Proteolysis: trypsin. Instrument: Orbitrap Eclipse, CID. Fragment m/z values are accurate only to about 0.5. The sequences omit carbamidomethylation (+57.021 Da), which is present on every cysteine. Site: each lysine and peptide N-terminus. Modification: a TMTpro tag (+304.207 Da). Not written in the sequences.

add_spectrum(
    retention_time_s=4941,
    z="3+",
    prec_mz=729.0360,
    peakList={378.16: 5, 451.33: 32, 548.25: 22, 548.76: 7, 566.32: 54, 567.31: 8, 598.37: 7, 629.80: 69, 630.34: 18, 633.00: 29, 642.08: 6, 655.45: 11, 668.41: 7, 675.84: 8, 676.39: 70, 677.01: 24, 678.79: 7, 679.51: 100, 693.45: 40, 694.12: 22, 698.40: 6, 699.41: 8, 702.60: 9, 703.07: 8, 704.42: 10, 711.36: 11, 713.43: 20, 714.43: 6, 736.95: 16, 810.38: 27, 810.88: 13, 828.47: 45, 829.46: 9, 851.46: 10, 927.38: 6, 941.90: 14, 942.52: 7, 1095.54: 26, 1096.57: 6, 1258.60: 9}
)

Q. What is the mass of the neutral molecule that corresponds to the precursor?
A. 2184.086 Da, the result of (m/z minus 1.00728) times 3.

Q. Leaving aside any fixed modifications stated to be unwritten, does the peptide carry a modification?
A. Negative.

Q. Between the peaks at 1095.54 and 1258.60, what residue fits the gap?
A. A difference of 163.06 is observed; it matches tyrosine (Y), residue mass 163.06.

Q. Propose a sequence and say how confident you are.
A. DGQVFDEYVDFDK
Assignment confidence: very strong

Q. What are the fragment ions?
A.
  451.33 y1
  548.76 b7^2
  566.32 y2
  567.31 y2 M+1
  629.80 b8^2
  676.39 a4
  679.51 b9^2
  704.42 b4
  713.43 y3
  714.43 y3 M+1
  736.95 b10^2
  810.88 b11^2
  828.47 y4
  829.46 y4 M+1
  851.46 b5
  927.38 y5
  1095.54 b7
  1096.57 b7 M+1
  1258.60 b8

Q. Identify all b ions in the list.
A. b4, b5, b7, b8, b9, b10 and b11.

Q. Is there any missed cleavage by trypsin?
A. No, none.

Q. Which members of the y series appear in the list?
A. y1, y2, y3, y4 and y5.

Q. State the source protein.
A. Putative secreted protein (KY5_3026, A0A291Q9D3), residues 380 to 392.